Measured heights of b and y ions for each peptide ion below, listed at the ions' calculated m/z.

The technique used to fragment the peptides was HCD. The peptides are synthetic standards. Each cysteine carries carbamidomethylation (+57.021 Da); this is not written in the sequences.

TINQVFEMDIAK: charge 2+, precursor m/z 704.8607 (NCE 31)
147.113 100 y1
215.139 77 b2
218.150 26 y2
329.182 10 b3
331.234 31 y3
446.261 21 y4
556.309 8 b5
577.301 27 y5
703.377 3 b6
706.344 34 y6
832.420 1 b7
853.412 98 y7
952.481 73 y8
1078.487 4 b9
1080.539 15 y9
1194.582 64 y10
1262.609 1 b11

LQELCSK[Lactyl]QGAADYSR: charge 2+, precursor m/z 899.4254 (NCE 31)
175.119 60 y1
242.150 87 b2
262.151 12 y2
370.172 8 y7^2
371.193 100 b3
425.214 37 y3
484.277 15 b4
540.241 41 y4
558.771 12 b9^2
611.278 57 y5
682.315 45 y6
739.337 56 y7
768.854 9 b13^2
867.396 52 y8
1067.512 28 y9
1154.544 54 y10
1373.637 3 b12
1427.658 1 y12

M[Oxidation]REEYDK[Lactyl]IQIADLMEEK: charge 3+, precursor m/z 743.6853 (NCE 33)
147.113 14 y1
276.155 16 y2
405.198 16 y3
520.721 34 b7^2
536.238 23 y4
562.229 10 b4
649.323 30 y5
725.292 12 b5
764.349 36 y6
835.387 79 y7
840.319 65 b6
948.471 58 y8
977.450 12 b15^2
1040.435 100 b7
1076.529 43 y9
1153.519 35 b8
1189.613 7 y10
1281.578 15 b9

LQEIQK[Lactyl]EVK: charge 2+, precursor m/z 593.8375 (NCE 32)
147.113 22 y1
242.150 61 b2
246.181 12 y2
352.203 6 y5^2
371.193 26 b3
375.224 6 y3
408.745 4 y6^2
484.277 3 b4
537.295 8 y8^2
575.340 25 y4
612.335 1 b5
703.398 30 y5
816.483 33 y6
941.494 1 b7
945.525 100 y7
1073.584 8 y8

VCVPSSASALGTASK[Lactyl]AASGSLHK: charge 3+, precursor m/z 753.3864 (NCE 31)
147.113 17 y1
260.106 1 b2
284.172 13 y2
359.175 3 b3
385.711 3 y8^2
397.256 8 y3
484.288 2 y4
529.285 7 y10^2
541.309 9 y5
543.260 1 b5
564.804 2 y11^2
628.341 13 y6
643.839 3 y13^2
699.378 21 y7
700.381 9 y14^2
735.899 4 y15^2
770.416 33 y8
779.415 3 y16^2
814.934 1 y17^2
815.909 2 b17^2
858.450 8 y18^2
859.425 1 b18^2
901.966 6 y19^2
950.492 100 y20^2
970.532 8 y9
1000.026 20 y21^2
1057.564 16 y10
1128.601 11 y11
1229.648 10 y12
1286.670 35 y13
1399.754 9 y14
1470.791 5 y15
1557.823 9 y16
1628.860 1 y17

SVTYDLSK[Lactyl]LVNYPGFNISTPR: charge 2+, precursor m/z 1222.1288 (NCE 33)
175.119 27 y1
272.172 21 y2
373.219 14 y3
687.378 12 y6
988.521 100 y9
1151.584 39 y10
1265.627 74 y11
1364.696 48 y12
1477.780 38 y13

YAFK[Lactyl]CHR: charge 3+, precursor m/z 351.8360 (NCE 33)
175.119 100 y1
235.108 3 b2
312.178 35 y2
336.666 39 y4^2
472.209 2 y3

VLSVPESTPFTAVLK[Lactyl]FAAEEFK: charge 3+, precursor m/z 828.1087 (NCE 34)
147.113 100 y1
213.160 47 b2
294.181 17 y2
300.192 36 b3
312.155 22 y5^2
552.266 20 y4
694.341 37 y6
841.409 41 y7
1041.525 62 y8
1042.533 15 y18^2
1154.609 38 y9

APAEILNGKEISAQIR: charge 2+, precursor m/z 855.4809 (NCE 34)
169.097 84 b2
175.119 100 y1
240.134 13 b3
288.203 13 y2
416.262 9 y3
487.299 15 y4
574.331 49 y5
687.415 36 y6
816.457 56 y7